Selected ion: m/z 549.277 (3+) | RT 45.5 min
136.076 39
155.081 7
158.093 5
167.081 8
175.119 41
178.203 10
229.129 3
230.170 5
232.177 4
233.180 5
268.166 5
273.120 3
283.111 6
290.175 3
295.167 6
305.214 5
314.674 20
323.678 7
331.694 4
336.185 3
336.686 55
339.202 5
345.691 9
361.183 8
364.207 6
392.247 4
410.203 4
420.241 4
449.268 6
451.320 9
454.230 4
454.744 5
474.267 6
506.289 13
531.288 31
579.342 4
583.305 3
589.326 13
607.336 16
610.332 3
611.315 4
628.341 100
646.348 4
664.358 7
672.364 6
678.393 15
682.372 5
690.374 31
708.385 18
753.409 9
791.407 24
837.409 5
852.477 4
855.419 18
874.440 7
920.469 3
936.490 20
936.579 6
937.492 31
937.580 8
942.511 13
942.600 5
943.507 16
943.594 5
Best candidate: [+304.2071]-SGGTTM[+15.9949]YPGIADR
Reliability: 50%
Next best: [+304.2071]-SGGTTM[+15.9949]YPGLADR (confidence 50%)
The sequence fits with Ile and with Leu.
Measured neutral mass: 1644.809 Da
What each peak is, assuming the first: immonium Y 136.076 | internal PG 155.081 | y1-NH3 158.093 | y1 175.119 | internal PGI 268.166 | y2-NH3 273.120 | whole tag 305.214 | y6++ 314.674 | internal PGIA 339.202 | y3 361.183 | b1 392.247 | b2 449.268 | internal PGIAD 454.230 | y4 474.267 | b3 506.289 | y5 531.288 | a4 579.342 | b4-H2O 589.326 | b4 607.336 | y6-H2O 610.332 | y6-NH3 611.315 | y6 628.341 | b5-H2O 690.374 | b5 708.385 | y7 791.407 | b6-H2O 837.409 | b6 855.419 | y8-CH4SO 874.440

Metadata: Sample: Mus musculus. Recorded for this sample: strain: 3T3-L1; material: preadipocytes; method: TMTpro labelling, no fractionation. Digested with trypsin. Fragmentation = HCD.